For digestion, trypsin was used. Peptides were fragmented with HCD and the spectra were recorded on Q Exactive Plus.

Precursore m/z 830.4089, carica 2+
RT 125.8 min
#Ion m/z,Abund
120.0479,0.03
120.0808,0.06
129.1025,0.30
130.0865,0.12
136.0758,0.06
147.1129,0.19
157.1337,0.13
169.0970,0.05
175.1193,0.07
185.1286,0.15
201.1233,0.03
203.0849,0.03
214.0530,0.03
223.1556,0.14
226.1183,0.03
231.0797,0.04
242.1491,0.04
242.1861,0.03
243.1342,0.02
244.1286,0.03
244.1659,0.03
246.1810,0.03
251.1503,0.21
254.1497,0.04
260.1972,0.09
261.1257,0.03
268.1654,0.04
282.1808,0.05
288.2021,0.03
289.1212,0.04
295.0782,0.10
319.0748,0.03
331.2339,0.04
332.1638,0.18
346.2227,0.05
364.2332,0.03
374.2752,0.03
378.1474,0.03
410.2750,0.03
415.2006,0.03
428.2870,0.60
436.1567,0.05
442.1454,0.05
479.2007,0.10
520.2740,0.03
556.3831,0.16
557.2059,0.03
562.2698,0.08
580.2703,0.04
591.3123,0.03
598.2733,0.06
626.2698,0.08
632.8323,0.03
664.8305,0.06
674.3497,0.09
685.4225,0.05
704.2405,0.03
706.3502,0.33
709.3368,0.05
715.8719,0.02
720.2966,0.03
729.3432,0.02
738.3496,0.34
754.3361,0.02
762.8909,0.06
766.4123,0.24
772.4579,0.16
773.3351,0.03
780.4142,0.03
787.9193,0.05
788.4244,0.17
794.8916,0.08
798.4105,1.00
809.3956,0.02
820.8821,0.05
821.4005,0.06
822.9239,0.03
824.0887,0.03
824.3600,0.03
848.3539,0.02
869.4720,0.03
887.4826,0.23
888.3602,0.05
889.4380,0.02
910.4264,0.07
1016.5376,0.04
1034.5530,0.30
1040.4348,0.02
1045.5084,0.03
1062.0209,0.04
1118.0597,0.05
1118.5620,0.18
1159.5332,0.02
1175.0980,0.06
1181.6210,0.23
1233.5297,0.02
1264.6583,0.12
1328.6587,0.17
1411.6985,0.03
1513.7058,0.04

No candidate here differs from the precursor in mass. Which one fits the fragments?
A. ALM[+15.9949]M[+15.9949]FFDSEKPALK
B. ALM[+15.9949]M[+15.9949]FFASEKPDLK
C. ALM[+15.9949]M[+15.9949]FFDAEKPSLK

A fits best. Matching b and y ions: 22 for A, 16 for B and 18 for C.

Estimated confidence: high
Assigned peaks:
p-CH4SO++: 798.4105
y4: 428.2870
y12++: 738.3496
y12-CH4SO++: 706.3502
y9: 1034.5530
y1-H2O: 129.1025
y10: 1181.6210
y8: 887.4826
y1: 147.1129
b3: 332.1638
y11: 1328.6587
y7: 772.4579
y5: 556.3831
b2: 185.1286
a2: 157.1337
y11-CH4SO: 1264.6583
y1-NH3: 130.0865
int(M[+15.9949]M[+15.9949]): 295.0782
b4: 479.2007
y2: 260.1972
b5-CH4SO: 562.2698
y13++: 794.8916
b5: 626.2698
p-H2O++: 821.4005
a5: 598.2733
immonium F: 120.0808
y13-CH4SO++: 762.8909
y11++: 664.8305
b6-CH4SO: 709.3368
int(PAL): 282.1808
int(M[+15.9949]M[+15.9949]F): 442.1454
b7: 888.3602
y6: 685.4225
int(PA): 169.0970
y3: 331.2339
b3-CH4SO: 268.1654
b13: 1513.7058
y9-H2O: 1016.5376
y8-H2O: 869.4720
b7-CH4SO: 824.3600
y4-H2O: 410.2750
b6: 773.3351
y2-H2O: 242.1861
y10++: 591.3123
b4-CH4SO: 415.2006
int(LM[+15.9949]): 261.1257
y11-CH4SO++: 632.8323
y12-CH4SO: 1411.6985
int(M[+15.9949]FFD): 557.2059
y12-H2O++: 729.3432
b9-CH4SO: 1040.4348